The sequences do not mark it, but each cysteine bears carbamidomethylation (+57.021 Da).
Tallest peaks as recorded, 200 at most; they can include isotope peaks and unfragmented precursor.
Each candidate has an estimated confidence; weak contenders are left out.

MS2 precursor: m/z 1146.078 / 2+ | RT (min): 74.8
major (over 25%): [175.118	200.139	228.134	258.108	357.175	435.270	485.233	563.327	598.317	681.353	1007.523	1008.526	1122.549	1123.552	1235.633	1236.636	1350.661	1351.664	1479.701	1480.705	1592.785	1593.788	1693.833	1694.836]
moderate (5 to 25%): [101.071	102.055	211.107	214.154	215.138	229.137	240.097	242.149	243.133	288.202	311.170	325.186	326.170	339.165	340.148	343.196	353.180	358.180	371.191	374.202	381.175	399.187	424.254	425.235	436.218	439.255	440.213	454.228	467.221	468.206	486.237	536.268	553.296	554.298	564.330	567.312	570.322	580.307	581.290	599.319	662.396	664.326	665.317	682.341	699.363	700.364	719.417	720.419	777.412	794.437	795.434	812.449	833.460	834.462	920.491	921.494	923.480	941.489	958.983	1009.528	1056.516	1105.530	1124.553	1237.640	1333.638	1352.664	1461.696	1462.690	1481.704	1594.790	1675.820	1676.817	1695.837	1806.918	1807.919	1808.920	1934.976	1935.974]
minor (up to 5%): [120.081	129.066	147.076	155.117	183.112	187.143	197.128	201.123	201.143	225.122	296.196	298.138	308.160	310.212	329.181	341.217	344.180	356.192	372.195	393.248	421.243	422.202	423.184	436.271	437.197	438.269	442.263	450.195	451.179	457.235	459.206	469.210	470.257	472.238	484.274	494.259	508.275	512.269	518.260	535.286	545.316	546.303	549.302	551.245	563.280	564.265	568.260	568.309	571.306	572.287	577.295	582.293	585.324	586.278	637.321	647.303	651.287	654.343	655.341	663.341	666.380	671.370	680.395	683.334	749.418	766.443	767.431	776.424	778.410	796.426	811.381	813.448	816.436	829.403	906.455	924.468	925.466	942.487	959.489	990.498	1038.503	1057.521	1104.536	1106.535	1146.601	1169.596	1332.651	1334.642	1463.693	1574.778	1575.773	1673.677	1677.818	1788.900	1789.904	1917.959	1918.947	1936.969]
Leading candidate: NLEQLTLEDIDSSNGVQFIR
Certainty: 0.99
Elemental formula: C98H159N27O36 | Matched intensity: 87% | Backbone bonds with an ion: 18 of 19 | From protein: Coronin (LOC116293970, A0A6P8HXL0) | Location: 250-269
Peak labels:
101.071 immonium Q
102.055 immonium E
120.081 immonium F
175.118 y1
187.143 int LT-CO
197.128 int LT-H2O
200.139 a2
201.143 a2 isotope
211.107 b2-NH3
214.154 int QL-CO
215.138 int LT
225.122 int LE-H2O
228.134 b2
229.137 b2 isotope
240.097 int EQ-H2O
242.149 int QL
243.133 int LE
258.108 int EQ
288.202 y2
325.186 int QLT-H2O
326.170 int TLE-H2O
329.181 a3
339.165 b3-H2O
340.148 b3-NH3
343.196 int QLT
344.180 int TLE
353.180 int LEQ-H2O
357.175 b3
358.180 b3 isotope
371.191 int LEQ
372.195 int LEQ isotope
435.270 y3
436.271 y3 isotope
457.235 a4
459.206 int TLED
467.221 b4-H2O
468.206 b4-NH3
469.210 b4-NH3 isotope
472.238 int EQLT
484.274 int LEQL
485.233 b4
486.237 b4 isotope
545.316 y4-H2O
546.303 y4-NH3
563.327 y4
564.330 y4 isotope
570.322 a5
580.307 b5-H2O
581.290 b5-NH3
582.293 b5-NH3 isotope
598.317 b5
599.319 b5 isotope
662.396 y5
671.370 a6
681.353 b6-H2O
682.341 b6-NH3
699.363 b6
700.364 b6 isotope
719.417 y6
720.419 y6 isotope
794.437 b7-H2O
795.434 b7-H2O isotope
812.449 b7
813.448 b7 isotope
816.436 y7-NH3
833.460 y7
834.462 y7 isotope
920.491 y8
921.494 y8 isotope
923.480 b8-H2O
924.468 b8-NH3
925.466 b8-NH3 isotope
941.489 b8
942.487 b8 isotope
958.983 y17-H2O^2
959.489 y17-H2O^2 isotope
990.498 y9-NH3
1007.523 y9
1008.526 y9 isotope
1009.528 y9 2nd isotope
1038.503 b9-H2O
1056.516 b9
1057.521 b9 isotope
1104.536 y10-H2O
1105.530 y10-NH3
1106.535 y10-NH3 isotope
1122.549 y10
1123.552 y10 isotope
1124.553 y10 2nd isotope
1169.596 b10
1235.633 y11
1236.636 y11 isotope
1237.640 y11 2nd isotope
1332.651 y12-H2O
1333.638 y12-NH3
1334.642 y12-NH3 isotope
1350.661 y12
1351.664 y12 isotope
1352.664 y12 2nd isotope
1461.696 y13-H2O
1462.690 y13-H2O isotope
1463.693 y13-H2O 2nd isotope
1479.701 y13
1480.705 y13 isotope
1481.704 y13 2nd isotope
1574.778 y14-H2O
1575.773 y14-H2O isotope
1592.785 y14
1593.788 y14 isotope
1594.790 y14 2nd isotope
1675.820 y15-H2O
1676.817 y15-NH3
1677.818 y15-NH3 isotope
1693.833 y15
1694.836 y15 isotope
1695.837 y15 2nd isotope
1788.900 y16-H2O
1789.904 y16-H2O isotope
1806.918 y16
1807.919 y16 isotope
1808.920 y16 2nd isotope
1917.959 y17-NH3
1918.947 y17-NH3 isotope
1934.976 y17
1935.974 y17 isotope
1936.969 y17 2nd isotope

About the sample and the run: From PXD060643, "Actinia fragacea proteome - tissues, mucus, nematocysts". The analysed material came from Actinia fragacea. Experimental condition: material: nematocysts; extract: SDT buffer protein extract, trypsin digest. Proteins were subjected to digestion with trypsin. For these measurements the instrument was Q Exactive HF.